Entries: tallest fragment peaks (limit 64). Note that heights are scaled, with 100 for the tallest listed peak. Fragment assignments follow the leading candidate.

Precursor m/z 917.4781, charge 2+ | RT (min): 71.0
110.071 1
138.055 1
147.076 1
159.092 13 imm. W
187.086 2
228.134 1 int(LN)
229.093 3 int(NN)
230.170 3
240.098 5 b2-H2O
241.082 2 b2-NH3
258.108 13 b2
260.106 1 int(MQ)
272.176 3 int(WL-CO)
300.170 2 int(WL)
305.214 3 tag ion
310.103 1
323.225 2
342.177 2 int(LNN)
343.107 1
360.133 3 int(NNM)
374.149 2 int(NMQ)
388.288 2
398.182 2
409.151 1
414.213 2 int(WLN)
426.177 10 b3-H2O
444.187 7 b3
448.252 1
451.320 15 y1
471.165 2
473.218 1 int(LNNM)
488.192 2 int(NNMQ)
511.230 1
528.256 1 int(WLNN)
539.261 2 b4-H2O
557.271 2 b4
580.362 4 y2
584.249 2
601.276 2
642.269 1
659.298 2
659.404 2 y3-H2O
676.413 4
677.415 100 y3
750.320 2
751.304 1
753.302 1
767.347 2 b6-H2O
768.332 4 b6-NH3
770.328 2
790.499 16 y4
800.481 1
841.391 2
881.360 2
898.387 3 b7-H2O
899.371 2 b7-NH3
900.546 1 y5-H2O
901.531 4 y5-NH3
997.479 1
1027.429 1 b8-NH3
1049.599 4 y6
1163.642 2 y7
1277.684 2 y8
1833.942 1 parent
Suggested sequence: EQWLNNMQIPEK(+304.21) - 0.99
Order not fixed by the main ion series: E1-Q2, M7-Q8

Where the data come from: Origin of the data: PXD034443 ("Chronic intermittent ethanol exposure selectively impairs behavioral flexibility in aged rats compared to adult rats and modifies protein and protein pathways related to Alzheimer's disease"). Organism: Rattus norvegicus. Sample details: material: hippocampus; time: young adult (8 weeks old at start); tmt mix: ethanol gavage and water gavage rats; fraction: 19. The enzyme used for digestion was trypsin. The mass spectrometer used for acquisition was Q Exactive HF.